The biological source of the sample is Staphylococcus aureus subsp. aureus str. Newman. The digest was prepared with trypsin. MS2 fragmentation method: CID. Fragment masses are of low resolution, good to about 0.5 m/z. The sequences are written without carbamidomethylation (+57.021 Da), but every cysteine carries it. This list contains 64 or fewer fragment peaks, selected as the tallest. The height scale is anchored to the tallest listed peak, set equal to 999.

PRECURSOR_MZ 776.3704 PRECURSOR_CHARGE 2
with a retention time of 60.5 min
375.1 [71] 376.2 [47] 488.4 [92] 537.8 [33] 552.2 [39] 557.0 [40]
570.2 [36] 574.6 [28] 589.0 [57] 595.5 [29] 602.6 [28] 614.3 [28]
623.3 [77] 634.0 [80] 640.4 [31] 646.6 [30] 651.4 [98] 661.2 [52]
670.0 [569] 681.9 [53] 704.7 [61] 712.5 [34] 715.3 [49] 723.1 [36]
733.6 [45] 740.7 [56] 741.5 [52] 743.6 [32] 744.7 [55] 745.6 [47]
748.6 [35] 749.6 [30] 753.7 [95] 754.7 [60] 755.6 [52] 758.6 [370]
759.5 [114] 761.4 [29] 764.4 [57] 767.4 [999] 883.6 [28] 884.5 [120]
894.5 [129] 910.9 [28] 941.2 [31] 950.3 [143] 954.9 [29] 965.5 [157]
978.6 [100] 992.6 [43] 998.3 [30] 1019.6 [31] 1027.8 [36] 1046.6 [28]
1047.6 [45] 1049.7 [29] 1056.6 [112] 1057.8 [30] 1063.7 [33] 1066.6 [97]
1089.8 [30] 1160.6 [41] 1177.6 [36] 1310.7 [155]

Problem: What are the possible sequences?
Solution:
* QIDETANEYIEAR (0.99)

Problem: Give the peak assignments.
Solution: 375.1 y(3)+, 488.4 y(4)+, 570.2 b(5)-NH3+, 640.4 b(6)-H2O+, 651.4 y(5)+, 712.5 y(12)++, 767.4 prec-H2O++, 884.5 b(8)-NH3+, 894.5 y(7)+, 965.5 y(8)+, 1066.6 y(9)+, 1160.6 b(10)-NH3+, 1310.7 y(11)+

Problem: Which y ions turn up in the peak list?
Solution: y3, y4, y5, y7, y8, y9, y11 and y12.